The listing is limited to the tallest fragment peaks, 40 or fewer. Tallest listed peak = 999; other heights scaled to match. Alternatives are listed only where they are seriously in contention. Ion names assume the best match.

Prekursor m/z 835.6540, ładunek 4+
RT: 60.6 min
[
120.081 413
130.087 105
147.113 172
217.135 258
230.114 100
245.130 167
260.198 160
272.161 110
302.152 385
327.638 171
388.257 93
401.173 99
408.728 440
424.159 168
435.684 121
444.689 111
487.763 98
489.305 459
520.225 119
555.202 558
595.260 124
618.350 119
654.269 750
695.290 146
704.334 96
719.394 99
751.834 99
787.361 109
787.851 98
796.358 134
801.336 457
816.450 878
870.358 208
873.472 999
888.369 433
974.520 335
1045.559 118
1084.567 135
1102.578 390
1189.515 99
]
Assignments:
120.081: imm F
130.087: y1-NH3
147.113: y1
217.135: int. PF-CO
230.114: int. TQ
245.130: int. PF
260.198: y2
272.161: int. SLA
302.152: int. PFG
327.638: b6^2+
388.257: y3
401.173: b7^2+
408.728: y7^2+
424.159: b4
435.684: b8-H2O^2+
444.689: b8^2+
487.763: y9^2+
489.305: y4
520.225: int. PFGMS
555.202: b5
595.260: b11^2+
618.350: y5
654.269: b6
695.290: b13-H2O^2+
719.394: y6
751.834: b14-H2O^2+
787.851: b15-NH3^2+
796.358: b15^2+
801.336: b7
816.450: y7
870.358: b8-H2O
873.472: y8
888.369: b8
974.520: y9
1045.559: y10
1084.567: y11-H2O
1102.578: y11
1189.515: b11
Top hit: HDGNMVFSPFGMSLAMTGLMLGATGPTETQIK
Est. probability: 0.99
Modified residues: none
Molecular formula: C145H231N37O45S4
Calculated monoisotopic mass: 3338.5808 Da
Precursor error: +1.8 ppm
Explained intensity: 98%
From protein: Protein Z-dependent protease inhibitor (SERPINA10, Q9UK55)
Protein positions: 94-125
Protein's organism: Homo sapiens

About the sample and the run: Species of origin: Homo sapiens. Protease used: trypsin. The method of fragmentation was HCD.